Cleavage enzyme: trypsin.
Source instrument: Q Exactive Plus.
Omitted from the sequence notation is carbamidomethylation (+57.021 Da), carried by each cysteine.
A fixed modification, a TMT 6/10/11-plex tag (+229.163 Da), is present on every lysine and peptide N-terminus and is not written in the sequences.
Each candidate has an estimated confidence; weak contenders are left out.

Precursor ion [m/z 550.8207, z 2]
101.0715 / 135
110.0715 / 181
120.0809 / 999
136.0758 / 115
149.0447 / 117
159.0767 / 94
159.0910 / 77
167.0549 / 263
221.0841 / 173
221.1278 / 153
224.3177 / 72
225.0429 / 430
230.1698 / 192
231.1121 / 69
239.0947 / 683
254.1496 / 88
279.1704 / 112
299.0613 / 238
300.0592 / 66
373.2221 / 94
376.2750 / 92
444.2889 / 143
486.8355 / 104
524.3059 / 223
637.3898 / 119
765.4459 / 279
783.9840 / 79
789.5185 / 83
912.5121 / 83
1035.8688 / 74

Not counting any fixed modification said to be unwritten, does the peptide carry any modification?
Modifications to report: none.

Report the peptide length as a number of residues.
Residue count: 7.

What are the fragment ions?
mz,ion
524.3059,b2
637.3898,b3
765.4459,b4
912.5121,b5
101.0715,immonium Q
120.0809,immonium F
230.1698,intact tag

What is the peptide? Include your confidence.
FFIQFVA - fairly confident, 90%

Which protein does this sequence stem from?
Thiol proteinase inhibitor (A0A8C0SVC3), residues 317 to 323 (shared; other genes: 4).